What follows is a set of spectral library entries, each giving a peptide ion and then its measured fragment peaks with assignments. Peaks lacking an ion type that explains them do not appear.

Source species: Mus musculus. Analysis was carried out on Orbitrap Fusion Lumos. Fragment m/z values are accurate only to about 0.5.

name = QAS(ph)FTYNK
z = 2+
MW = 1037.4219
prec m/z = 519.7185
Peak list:
#1 129.15,80 <y1-H2O>
#2 136.08,100 <immonium Y>
#3 147.09,63 <y1>
#4 183.06,18 <b2-NH3>
#5 244.15,21 <y2-NH3>
#6 261.15,61 <y2>
#7 371.18,97 <y6-H3PO4++>
#8 424.22,28 <y3>
#9 525.23,51 <y4>
#10 526.26,16 <y4 iso1>
#11 741.32,15 <y6-H3PO4>
END
Conf.: 98%

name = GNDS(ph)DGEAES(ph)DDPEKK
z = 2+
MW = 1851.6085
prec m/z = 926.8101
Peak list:
#1 129.20,20 <y1-H2O>
#2 147.11,19 <y1>
#3 172.01,21 <b2>
#4 275.19,53 <y2>
#5 454.10,21 <b4>
#6 501.34,100 <y4>
#7 502.34,18 <y4 iso1>
#8 528.09,18 <b6-H3PO4>
#9 541.11,18 <a5>
#10 598.27,25 <a6 or y5-H2O>
#11 616.37,33 <y5>
#12 657.13,24 <b7-H3PO4>
#13 792.46,36 <y14-H3PO4++>
#14 929.52,32 <y8-H3PO4>
#15 1000.56,33 <y9-H3PO4>
#16 1001.51,21 <y9-H3PO4 iso1>
END
Conf.: 99%